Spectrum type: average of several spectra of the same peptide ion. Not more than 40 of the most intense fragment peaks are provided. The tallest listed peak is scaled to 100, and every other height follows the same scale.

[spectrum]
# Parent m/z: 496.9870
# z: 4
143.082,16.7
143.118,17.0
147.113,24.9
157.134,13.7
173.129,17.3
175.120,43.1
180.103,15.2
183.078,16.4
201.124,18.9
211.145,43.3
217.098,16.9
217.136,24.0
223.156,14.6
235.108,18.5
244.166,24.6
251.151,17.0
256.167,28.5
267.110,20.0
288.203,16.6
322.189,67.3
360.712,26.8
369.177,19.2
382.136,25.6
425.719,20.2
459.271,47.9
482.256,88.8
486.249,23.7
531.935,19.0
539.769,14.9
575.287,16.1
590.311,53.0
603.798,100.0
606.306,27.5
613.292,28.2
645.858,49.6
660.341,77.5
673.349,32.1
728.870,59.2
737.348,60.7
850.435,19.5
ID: FDEHHLGADGADRIEFR
Confidence: 99%
Chemical formula: C86H125N27O28
Intensity explained: 51%
Protein match: DNA repair protein RecN (recN, P05824)
Order not fixed by the main ion series: D2-E3, G10-D12, R13-E15
Fragment annotation: 175.120 = y1 +R, 322.189 = y2 +F, 360.712 = y5(2+) +RIE, 482.256 = y8(2+) +GAD, 539.769 = y9(2+) +D, 575.287 = y10(2+) +A, 603.798 = y11(2+) +G, 660.341 = y12(2+) +L, 728.870 = y13(2+) +H, 486.249 = y13(3+), 531.935 = y14(3+) +H, 613.292 = y16(3+) +DE, 235.108 = a2, 223.156 = internal-HL-CO, 251.151 = internal-HL, 267.110 = internal-EH, 382.136 = internal-DEH

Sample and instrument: Material from Escherichia coli was analysed. Ions fragmented via HCD.